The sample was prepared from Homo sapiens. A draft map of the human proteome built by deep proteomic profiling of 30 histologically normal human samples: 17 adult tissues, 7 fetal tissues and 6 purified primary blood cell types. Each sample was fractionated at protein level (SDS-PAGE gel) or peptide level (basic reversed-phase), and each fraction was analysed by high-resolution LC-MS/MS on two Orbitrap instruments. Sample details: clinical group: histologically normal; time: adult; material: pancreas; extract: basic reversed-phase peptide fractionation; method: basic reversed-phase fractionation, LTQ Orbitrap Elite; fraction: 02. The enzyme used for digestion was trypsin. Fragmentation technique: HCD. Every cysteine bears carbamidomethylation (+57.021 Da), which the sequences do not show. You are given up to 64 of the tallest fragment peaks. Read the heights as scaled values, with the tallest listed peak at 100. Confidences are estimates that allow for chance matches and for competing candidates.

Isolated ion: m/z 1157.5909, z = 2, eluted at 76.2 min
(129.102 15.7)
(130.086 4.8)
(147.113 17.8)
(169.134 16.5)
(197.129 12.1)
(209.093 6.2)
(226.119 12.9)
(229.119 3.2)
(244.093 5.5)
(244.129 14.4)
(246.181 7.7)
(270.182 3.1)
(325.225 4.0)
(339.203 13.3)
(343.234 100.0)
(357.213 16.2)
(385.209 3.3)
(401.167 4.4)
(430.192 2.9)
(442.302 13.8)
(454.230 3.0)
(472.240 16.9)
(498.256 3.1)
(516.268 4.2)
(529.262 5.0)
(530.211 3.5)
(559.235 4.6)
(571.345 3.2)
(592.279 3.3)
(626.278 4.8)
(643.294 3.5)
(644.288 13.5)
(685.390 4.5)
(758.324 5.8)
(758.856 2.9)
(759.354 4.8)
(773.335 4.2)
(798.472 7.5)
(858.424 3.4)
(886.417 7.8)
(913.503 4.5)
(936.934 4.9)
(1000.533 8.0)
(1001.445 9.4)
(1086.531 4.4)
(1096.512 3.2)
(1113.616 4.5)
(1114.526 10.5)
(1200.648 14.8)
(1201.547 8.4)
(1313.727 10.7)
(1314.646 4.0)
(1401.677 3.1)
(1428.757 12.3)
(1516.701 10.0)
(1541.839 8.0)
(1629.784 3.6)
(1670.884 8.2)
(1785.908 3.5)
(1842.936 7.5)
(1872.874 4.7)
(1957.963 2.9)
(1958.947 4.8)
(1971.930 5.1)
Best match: DKLDGN[Deamidated]ELDLSLSDLNEVPVK 99%
Mods: deamidation on N6; Elemental formula: C99H164N24O39; Monoisotopic mass: 2313.1588 Da; Mass error: +3.7 ppm; Share of listed intensity explained: 91%; Backbone bonds with an ion: 19 of 20; Source protein: Leucine-rich repeat-containing protein 59 (LRRC59, Q96AG4); Measured neutral mass: 2313.167 Da; Residues the ladder does not order: D1-K2
Peak annotations:
(129.102 15.7) [y1-H2O]
(130.086 4.8) [y1-NH3]
(147.113 17.8) [y1]
(169.134 16.5) [int. VP-CO]
(197.129 12.1) [int. VP]
(209.093 6.2) [unassigned]
(226.119 12.9) [b2-H2O]
(229.119 3.2) [int. LD]
(244.093 5.5) [int. NE]
(244.129 14.4) [b2]
(246.181 7.7) [y2]
(270.182 3.1) [unassigned]
(325.225 4.0) [y3-H2O]
(339.203 13.3) [b3-H2O]
(343.234 100.0) [y3]
(357.213 16.2) [b3]
(385.209 3.3) [unassigned]
(401.167 4.4) [int. LDGN[Deamidated]]
(430.192 2.9) [int. SDLN]
(442.302 13.8) [y4]
(454.230 3.0) [b4-H2O]
(472.240 16.9) [b4]
(498.256 3.1) [unassigned]
(516.268 4.2) [unassigned]
(529.262 5.0) [b5]
(530.211 3.5) [unassigned]
(559.235 4.6) [unassigned]
(571.345 3.2) [y5]
(592.279 3.3) [b11-H2O++]
(626.278 4.8) [b6-H2O]
(643.294 3.5) [unassigned]
(644.288 13.5) [b6]
(685.390 4.5) [y6]
(758.324 5.8) [unassigned]
(758.856 2.9) [b14++]
(759.354 4.8) [b14++ 13C]
(773.335 4.2) [b7]
(798.472 7.5) [y7]
(858.424 3.4) [a8]
(886.417 7.8) [b8]
(913.503 4.5) [y8]
(936.934 4.9) [b17++]
(1000.533 8.0) [y9]
(1001.445 9.4) [b9]
(1086.531 4.4) [a10]
(1096.512 3.2) [b10-H2O]
(1113.616 4.5) [y10]
(1114.526 10.5) [b10]
(1200.648 14.8) [y11]
(1201.547 8.4) [unassigned]
(1313.727 10.7) [y12]
(1314.646 4.0) [b12]
(1401.677 3.1) [b13]
(1428.757 12.3) [y13]
(1516.701 10.0) [b14]
(1541.839 8.0) [y14]
(1629.784 3.6) [b15]
(1670.884 8.2) [y15]
(1785.908 3.5) [y16]
(1842.936 7.5) [y17]
(1872.874 4.7) [b17]
(1957.963 2.9) [y18]
(1958.947 4.8) [unassigned]
(1971.930 5.1) [b18]